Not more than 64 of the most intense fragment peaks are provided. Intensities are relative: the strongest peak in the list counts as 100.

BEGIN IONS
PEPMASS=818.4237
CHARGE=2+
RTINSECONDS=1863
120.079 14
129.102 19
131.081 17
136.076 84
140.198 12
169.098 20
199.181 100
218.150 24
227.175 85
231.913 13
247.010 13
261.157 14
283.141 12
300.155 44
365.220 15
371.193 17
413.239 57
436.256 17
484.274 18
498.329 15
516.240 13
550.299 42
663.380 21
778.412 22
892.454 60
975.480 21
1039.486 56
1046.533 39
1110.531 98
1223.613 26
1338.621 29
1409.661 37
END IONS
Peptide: ILADLAM(ox)NDINAFAK
Chance of being right: 99%
Mods: oxidation on M7
Molecular formula: C72H118N18O23S
Intensity explained: 77%
Bond coverage: 12 of 14
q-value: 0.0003
Protein: Large ribosomal subunit protein bL20 (rplT, A0A4P9C512)
Position in protein: 94-108
Precursor neutral mass: 1634.833 Da
Order not fixed by the main ion series: A14-K15
Identified fragments: Imm-F (120.079), y1-H2O (129.102), a2 (199.181), y2 (218.150), b2 (227.175), int(LAD) (300.155), y3 (365.220), int(ADLA) (371.193), b4 (413.239), y4 (436.256), y5 (550.299), y6 (663.380), y7 (778.412), y8 (892.454), y9 (1039.486), y10-CH4SO (1046.533), y10 (1110.531), y11 (1223.613), y12 (1338.621), y13 (1409.661)

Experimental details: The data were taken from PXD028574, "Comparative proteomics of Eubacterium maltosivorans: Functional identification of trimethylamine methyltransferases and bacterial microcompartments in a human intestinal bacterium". This sample is of Eubacterium maltosivorans origin. Sample conditions: material: cells; medium: basal medium with 2.5 g/L peptone and 2.5 g/L yeast extract; treatment: carnitine; dose: 20 mM; time: late exponential phase. Digestion protease: trypsin. Acquired on Orbitrap Exploris 480 with HCD.